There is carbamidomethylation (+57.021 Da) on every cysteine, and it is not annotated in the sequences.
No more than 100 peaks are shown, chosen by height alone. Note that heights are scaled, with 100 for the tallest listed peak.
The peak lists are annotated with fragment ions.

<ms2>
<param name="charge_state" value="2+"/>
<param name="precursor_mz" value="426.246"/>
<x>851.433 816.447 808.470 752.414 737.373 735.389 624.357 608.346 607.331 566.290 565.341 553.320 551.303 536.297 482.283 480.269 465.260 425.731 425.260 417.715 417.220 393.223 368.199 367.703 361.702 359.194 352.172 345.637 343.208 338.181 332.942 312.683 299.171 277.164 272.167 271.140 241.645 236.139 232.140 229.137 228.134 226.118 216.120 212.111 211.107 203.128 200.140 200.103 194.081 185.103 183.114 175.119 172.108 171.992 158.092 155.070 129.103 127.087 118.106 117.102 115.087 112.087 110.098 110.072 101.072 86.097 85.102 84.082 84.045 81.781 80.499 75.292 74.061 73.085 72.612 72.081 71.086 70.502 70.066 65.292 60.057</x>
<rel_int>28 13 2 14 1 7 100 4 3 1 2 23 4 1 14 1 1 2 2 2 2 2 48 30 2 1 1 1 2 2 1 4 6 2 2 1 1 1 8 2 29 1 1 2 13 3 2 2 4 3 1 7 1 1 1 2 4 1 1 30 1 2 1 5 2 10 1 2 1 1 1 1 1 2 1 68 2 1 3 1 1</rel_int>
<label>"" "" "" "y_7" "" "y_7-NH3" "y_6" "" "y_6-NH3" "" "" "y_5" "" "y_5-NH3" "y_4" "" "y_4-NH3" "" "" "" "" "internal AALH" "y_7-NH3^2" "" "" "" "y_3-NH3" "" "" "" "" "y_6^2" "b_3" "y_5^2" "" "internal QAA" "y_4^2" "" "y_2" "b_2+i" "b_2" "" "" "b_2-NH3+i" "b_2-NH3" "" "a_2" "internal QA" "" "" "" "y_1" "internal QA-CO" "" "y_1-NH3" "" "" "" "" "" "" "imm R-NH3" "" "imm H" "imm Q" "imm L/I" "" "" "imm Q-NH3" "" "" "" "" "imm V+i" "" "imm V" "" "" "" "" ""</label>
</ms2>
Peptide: VQAALHGR (98%)
Elemental formula: C36H62N14O10; Monoisotopic mass: 850.4773 Da; Cleavages seen: 6 of 7; From protein: Glycerol-3-phosphate dehydrogenase [NAD(P)+] (gpsA, Q9I3A8); Species: Pseudomonas aeruginosa; Precursor neutral mass: 850.477 Da; Stretches of unproven order: L5-H6

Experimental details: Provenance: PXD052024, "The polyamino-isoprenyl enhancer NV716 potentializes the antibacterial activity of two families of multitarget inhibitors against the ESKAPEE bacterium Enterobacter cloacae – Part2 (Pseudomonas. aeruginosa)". Sample from Pseudomonas aeruginosa BWHPSA046. The proteins were cleaved with trypsin. MS instrument: Q Exactive Plus. Where isotope peaks gave a fragment's charge, it was converted to its singly charged m/z.